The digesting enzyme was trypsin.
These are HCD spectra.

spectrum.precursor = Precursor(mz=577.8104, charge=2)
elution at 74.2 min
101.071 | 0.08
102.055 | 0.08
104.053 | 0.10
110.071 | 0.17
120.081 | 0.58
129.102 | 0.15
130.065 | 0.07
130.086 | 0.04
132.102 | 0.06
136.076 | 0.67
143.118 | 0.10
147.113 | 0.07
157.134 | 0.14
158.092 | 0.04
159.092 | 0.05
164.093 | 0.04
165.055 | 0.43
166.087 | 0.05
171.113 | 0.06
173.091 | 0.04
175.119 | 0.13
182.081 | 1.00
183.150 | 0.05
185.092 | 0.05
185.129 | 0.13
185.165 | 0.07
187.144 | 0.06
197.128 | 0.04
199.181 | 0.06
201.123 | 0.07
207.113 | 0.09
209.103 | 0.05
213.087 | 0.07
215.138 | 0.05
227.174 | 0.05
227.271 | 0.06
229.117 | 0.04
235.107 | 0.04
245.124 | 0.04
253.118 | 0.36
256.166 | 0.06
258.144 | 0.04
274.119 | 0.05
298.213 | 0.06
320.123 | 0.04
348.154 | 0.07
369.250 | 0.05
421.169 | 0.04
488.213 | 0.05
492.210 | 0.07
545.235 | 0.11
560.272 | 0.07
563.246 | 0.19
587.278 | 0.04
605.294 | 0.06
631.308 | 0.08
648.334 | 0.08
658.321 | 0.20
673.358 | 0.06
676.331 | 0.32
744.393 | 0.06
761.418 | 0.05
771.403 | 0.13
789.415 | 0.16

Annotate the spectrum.
182.08: y1+ +Y | 253.12: y2+ +A | 171.11: b2+ +IG | 258.14: b3+ +S | 605.29: b6+ +FEA | 676.33: b7+ +A | 789.42: b8+ +L | 235.11: y2-H2O+ | 587.28: b6-H2O+ | 658.32: b7-H2O+ | 771.40: b8-H2O+ | 143.12: a2+ | 648.33: a7+ | 761.42: a8+ | 157.13: int. AL-CO | 185.13: int. AL | 199.18: int. LL-CO | 227.17: int. LL | 256.17: int. AAL | 298.21: int. ALL | 348.15: int. FEA | 369.25: int. AALL | 421.17: int. GSFE | 102.06: Imm-E | 120.08: Imm-F | 136.08: Imm-Y

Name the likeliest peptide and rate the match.
IGSFEAALLAY [99%]